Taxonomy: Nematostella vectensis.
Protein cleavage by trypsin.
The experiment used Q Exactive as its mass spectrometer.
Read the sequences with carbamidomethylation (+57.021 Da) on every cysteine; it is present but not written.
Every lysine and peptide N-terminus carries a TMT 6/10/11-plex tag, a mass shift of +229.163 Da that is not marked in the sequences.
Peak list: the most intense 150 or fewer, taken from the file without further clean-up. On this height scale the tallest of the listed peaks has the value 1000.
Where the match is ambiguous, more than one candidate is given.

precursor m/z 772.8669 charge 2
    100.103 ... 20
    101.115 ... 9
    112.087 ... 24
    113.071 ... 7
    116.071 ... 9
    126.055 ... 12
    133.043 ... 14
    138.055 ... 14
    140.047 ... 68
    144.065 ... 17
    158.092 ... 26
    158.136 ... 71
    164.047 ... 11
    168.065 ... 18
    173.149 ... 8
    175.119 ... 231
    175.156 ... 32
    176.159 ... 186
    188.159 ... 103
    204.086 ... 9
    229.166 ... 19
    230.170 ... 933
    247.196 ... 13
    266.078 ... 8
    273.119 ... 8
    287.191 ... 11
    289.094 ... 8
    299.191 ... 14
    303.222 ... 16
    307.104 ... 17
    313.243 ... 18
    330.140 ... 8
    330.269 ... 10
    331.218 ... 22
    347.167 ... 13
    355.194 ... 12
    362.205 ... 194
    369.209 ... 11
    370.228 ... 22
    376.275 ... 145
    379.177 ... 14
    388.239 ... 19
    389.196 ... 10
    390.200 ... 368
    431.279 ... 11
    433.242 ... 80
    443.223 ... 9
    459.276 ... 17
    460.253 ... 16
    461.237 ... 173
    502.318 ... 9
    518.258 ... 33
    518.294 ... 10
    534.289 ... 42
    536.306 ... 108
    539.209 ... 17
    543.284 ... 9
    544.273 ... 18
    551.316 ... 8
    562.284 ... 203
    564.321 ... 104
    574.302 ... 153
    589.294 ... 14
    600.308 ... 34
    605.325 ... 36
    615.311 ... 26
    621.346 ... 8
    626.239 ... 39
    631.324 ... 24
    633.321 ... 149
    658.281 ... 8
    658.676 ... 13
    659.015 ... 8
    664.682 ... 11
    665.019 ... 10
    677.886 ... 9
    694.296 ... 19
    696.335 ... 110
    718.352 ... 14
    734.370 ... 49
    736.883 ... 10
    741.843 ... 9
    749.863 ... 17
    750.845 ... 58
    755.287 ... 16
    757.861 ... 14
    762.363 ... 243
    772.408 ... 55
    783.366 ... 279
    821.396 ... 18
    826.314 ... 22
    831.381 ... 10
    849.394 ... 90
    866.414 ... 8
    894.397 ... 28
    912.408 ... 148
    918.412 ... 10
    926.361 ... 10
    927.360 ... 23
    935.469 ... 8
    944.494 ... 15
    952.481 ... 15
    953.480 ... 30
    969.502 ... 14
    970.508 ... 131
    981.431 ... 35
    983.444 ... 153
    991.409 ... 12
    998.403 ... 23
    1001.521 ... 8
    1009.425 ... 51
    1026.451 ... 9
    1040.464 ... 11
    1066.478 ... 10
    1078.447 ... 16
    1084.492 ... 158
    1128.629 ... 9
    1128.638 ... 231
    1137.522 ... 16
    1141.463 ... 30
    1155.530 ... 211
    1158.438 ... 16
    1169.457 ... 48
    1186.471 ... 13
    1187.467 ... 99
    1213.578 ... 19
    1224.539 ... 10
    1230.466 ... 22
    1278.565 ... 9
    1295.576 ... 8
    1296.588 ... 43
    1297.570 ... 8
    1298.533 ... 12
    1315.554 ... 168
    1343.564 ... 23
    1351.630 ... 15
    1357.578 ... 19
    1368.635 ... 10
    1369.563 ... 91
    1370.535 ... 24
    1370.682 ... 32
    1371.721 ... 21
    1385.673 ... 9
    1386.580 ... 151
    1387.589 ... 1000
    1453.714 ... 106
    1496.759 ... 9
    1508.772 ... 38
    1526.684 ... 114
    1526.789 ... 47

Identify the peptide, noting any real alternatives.
CATAESCCK (prob. 99%)

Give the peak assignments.
133.043 → C(cam) immonium
230.170 → cleaved tag
362.205 → a1
376.275 → y1
390.200 → b1
433.242 → a2
443.223 → b2-H2O
461.237 → b2
518.294 → y2-H2O
534.289 → a3
536.306 → y2
544.273 → b3-H2O
562.284 → b3
605.325 → a4
615.311 → b4-H2O
633.321 → b4
696.335 → y3
734.370 → a5
762.363 → b5
783.366 → y4
821.396 → a6
831.381 → b6-H2O
849.394 → b6
894.397 → y5-H2O
912.408 → y5
981.431 → a7
983.444 → y6
991.409 → b7-H2O
1009.425 → b7
1066.478 → y7-H2O
1084.492 → y7
1137.522 → y8-H2O
1141.463 → a8
1155.530 → y8
1169.457 → b8

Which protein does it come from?
Uncharacterized protein (NEMVEDRAFT_v1g243369, A7S7F4), residues 241 to 249.